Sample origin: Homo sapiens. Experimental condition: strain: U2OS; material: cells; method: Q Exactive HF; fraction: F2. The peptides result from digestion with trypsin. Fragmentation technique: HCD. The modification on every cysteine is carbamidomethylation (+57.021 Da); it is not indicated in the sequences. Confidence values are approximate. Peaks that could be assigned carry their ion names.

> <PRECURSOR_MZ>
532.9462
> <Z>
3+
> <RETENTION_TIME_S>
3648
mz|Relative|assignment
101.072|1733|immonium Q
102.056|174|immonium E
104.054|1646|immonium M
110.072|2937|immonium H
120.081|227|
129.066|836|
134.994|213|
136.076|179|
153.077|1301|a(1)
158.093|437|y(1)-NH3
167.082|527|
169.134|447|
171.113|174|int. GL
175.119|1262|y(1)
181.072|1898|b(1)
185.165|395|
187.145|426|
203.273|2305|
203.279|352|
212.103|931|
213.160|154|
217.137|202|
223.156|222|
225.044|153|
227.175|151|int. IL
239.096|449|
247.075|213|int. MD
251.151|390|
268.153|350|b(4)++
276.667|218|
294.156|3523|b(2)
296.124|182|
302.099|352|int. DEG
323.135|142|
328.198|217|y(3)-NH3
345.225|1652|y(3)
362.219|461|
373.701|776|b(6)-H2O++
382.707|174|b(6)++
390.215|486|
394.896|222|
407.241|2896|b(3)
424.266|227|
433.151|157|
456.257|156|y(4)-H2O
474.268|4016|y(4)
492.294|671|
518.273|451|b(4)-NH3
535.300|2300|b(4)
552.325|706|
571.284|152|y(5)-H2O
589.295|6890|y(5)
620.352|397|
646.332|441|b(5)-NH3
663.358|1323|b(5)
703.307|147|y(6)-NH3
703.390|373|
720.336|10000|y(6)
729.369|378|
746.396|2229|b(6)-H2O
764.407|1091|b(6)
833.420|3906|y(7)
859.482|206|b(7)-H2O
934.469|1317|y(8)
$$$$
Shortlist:
1) (carb)-HILQQTLMDEGLR (very strong, 99%)
Modified residues: carbamylation on the N-terminus
Elemental formula: C67H113N21O22S
Monoisotopic mass: 1595.8090 Da
Precursor mass error: +4.9 ppm
Share of listed intensity explained: 81%
Species: Homo sapiens
Neutral mass: 1595.817 Da
Order not shown by the fragments: G11-L12